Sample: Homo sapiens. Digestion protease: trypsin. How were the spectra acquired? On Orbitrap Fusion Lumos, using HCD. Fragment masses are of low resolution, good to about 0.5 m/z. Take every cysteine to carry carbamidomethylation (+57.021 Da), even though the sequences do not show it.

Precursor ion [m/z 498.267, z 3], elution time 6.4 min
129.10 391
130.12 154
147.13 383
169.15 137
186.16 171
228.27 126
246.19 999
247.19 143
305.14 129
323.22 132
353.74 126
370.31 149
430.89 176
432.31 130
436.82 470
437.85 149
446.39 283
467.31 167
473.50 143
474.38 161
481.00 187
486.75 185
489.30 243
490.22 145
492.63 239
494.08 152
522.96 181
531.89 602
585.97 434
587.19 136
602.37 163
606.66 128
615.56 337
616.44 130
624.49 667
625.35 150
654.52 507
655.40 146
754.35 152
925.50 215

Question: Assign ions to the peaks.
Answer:
147.13	y1
246.19	y2
489.30	y4
602.37	y5
370.31	y6++
585.97	y11++
654.52	y12++
436.82	y12+++
186.16	b2
323.22	b3
467.31	b5
754.35	b8
446.39	b9++
624.49	b12++
129.10	y1-H2O
228.27	y2-H2O
169.15	b2-NH3
305.14	b3-H2O
615.56	b12-H2O++
492.63	precursor-H2O+++

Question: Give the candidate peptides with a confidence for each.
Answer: GQHGSSSLHIKDVK, probability 0.99

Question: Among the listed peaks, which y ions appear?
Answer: y1, y2, y4, y5, y6, y11 and y12.

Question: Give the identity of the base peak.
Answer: At m/z 246.19 the ion is y2, which denotes the last 2 residues (VK), charge 1+.

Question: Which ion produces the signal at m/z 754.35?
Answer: m/z 754.35 is assigned as b8, that is, the first 8 residues (GQHGSSSL), charge 1+.

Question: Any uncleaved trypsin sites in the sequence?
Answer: Yes, 1: after K11.